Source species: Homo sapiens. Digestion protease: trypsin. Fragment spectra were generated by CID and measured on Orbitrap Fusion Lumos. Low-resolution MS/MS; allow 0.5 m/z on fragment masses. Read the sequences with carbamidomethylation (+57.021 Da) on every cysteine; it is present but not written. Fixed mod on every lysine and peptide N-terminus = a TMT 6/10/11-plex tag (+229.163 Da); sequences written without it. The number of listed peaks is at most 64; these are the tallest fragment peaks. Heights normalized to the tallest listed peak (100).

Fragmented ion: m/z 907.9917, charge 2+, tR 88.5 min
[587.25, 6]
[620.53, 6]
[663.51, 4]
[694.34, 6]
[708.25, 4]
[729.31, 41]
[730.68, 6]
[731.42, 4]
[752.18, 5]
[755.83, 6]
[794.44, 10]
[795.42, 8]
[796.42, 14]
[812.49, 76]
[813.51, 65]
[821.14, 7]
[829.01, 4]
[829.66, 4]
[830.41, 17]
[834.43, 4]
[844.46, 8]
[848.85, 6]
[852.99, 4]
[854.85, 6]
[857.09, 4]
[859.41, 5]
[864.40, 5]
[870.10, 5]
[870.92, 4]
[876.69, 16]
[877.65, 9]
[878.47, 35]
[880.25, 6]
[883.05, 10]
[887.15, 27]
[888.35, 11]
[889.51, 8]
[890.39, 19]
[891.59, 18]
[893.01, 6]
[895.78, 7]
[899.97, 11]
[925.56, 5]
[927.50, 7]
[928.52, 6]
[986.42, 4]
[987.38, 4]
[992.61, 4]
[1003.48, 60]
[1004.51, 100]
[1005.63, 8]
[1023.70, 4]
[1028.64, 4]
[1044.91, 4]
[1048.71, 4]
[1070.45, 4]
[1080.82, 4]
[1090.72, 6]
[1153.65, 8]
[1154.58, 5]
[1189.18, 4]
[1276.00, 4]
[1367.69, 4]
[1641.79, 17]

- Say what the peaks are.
  587.25 y_4, 812.49 y_6 +QP, 927.50 y_7 +D, 1153.65 y_9 +PE, 729.31 y_11++ +FR, 1003.48 b_6, 794.44 y_6-H2O, 986.42 b_6-NH3, 731.42 a_4, 899.97 parent-NH3++, 1154.58 y_9 isotope

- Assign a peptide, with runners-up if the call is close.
  1. EFRPEDQPWLLR (near certain, 98%)

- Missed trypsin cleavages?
  None present.

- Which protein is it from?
  General transcription factor IIF subunit 1 (GTF2F1, P35269), residues 90 to 101.

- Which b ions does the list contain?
  b6.

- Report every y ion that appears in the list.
  y4, y6, y7, y9 and y11.